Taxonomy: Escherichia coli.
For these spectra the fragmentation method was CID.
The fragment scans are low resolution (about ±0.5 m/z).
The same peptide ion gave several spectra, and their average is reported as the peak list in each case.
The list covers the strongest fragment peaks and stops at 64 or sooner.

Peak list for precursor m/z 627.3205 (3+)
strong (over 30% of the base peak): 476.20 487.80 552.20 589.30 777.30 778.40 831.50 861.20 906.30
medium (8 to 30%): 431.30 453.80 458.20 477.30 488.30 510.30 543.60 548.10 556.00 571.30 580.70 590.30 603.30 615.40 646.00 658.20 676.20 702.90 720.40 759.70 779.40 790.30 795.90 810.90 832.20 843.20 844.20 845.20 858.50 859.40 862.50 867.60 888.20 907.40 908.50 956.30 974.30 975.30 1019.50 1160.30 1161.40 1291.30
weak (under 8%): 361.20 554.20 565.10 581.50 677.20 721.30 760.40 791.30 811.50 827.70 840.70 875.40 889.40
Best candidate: LSAFEQNALEGMLDTLK
P(correct): 0.99
Also possible: -
Chemical formula: C82H134N20O28S; Theoretical neutral mass: 1878.9397 Da; Intensity explained: 76%; Bonds covered: 13 of 16; Protein: Malate dehydrogenase (mdh, P61889); Protein positions: 284-300; Order not fixed by the main ion series: L1-S2, A3-E5
Marked peaks: {"y3": 361.20, "b8(2+)": 431.30, "y8(2+)": 453.80, "y4-H2O": 458.20, "y4": 476.20, "y4 iso1": 477.30, "b9(2+)": 487.80, "y9(2+)": 510.30, "b5": 548.10, "b10(2+)": 552.20, "y5-H2O": 571.30, "b11(2+)": 580.70, "y5": 589.30, "y5 iso1": 590.30, "y11(2+)": 603.30, "b6": 676.20, "b6 iso1": 677.20, "b13(2+)": 702.90, "y6": 720.40, "y6 iso1": 721.30, "y7": 777.30, "y7 iso1": 778.40, "b7": 790.30, "b7 iso1": 791.30, "b15(2+)": 810.90, "y15-H2O(2+)": 831.50, "y15(2+)": 840.70, "b16-H2O(2+)": 858.50, "b8": 861.20, "b16(2+)": 867.60, "y8": 906.30, "y8 iso1": 907.40, "b9": 974.30, "b9 iso1": 975.30, "y9": 1019.50, "b11": 1160.30, "b11 iso1": 1161.40, "b12": 1291.30}